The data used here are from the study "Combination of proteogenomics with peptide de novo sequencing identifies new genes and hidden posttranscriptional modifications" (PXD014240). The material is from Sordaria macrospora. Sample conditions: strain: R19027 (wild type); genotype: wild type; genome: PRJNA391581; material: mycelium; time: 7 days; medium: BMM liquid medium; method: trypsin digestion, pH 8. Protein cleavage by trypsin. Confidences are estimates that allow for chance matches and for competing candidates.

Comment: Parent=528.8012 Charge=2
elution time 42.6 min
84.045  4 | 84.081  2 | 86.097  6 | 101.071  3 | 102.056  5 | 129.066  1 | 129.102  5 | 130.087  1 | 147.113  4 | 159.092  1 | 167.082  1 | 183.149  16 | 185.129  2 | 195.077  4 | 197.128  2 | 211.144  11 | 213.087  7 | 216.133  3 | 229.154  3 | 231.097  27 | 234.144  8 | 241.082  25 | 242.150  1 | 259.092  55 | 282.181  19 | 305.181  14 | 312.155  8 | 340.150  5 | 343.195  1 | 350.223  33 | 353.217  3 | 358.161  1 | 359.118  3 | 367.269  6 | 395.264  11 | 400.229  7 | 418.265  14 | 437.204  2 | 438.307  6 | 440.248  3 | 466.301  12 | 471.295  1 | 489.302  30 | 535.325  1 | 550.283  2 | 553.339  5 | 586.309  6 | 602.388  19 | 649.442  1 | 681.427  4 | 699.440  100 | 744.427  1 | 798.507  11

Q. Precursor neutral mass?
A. The m/z less the proton mass (1.00728), all multiplied by 2, is 1055.588 Da.

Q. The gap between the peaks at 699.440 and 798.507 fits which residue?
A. Taking the difference yields 99.067, in agreement with valine (V), residue mass 99.068.

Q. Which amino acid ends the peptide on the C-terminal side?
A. K, that is, lysine.

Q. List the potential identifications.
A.
#1 EEVPLALASK (prob. 99%)

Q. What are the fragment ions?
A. 84.045 (immonium E-H2O), 84.081 (immonium K-NH3), 86.097 (immonium L/I), 102.056 (a1), 129.102 (y1-H2O), 130.087 (y1-NH3), 147.113 (y1), 183.149 (int PL-CO), 185.129 (int LA), 197.128 (int VP), 211.144 (int PL), 216.133 (y2-H2O), 231.097 (a2), 234.144 (y2), 241.082 (b2-H2O), 259.092 (b2), 282.181 (int PLA), 305.181 (y3), 340.150 (b3-H2O), 343.195 (int ALAS), 350.223 (y7++), 358.161 (b3), 395.264 (int PLAL), 418.265 (y4), 437.204 (b4-H2O), 466.301 (int PLALA), 471.295 (y5-H2O), 489.302 (y5), 550.283 (b5-H2O), 602.388 (y6), 681.427 (y7-H2O), 699.440 (y7), 798.507 (y8)